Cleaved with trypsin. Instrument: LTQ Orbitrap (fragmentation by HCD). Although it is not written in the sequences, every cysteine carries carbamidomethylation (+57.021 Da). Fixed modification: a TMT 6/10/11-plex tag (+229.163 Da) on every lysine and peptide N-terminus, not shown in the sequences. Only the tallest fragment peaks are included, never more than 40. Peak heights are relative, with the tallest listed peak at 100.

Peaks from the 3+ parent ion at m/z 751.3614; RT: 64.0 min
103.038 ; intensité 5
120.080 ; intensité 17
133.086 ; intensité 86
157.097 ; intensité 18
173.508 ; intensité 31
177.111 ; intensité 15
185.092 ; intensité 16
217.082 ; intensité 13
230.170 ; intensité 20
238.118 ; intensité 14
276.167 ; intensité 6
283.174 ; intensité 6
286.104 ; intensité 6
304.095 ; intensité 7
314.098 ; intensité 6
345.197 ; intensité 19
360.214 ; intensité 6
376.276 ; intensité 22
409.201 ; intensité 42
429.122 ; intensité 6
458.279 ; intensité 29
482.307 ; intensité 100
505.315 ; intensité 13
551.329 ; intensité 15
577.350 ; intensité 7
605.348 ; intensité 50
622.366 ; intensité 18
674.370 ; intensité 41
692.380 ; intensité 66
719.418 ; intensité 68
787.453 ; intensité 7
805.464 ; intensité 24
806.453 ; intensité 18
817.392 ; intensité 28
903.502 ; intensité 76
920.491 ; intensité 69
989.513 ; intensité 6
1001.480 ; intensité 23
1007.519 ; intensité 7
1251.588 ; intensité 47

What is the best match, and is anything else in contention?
{"DLFSLDSEDPSPAS(+79.97)PPLR": 0.99}

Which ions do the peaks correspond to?
120.080 → Imm-F
157.097 → int(PS-CO)
185.092 → int(PS)
217.082 → int(SE)
230.170 → intact tag
276.167 → y5-H3PO4^2
345.197 → b1
360.214 → y7-H3PO4^2
409.201 → y7^2
458.279 → b2
482.307 → y4
551.329 → y5-H3PO4
577.350 → a3
605.348 → b3
622.366 → y6-H3PO4
674.370 → b4-H2O
692.380 → b4
719.418 → y7-H3PO4
787.453 → b5-H2O
805.464 → b5
806.453 → y8-H3PO4
817.392 → y7
903.502 → y9-H3PO4
920.491 → b6
989.513 → b7-H2O
1001.480 → y9
1007.519 → b7
1251.588 → b9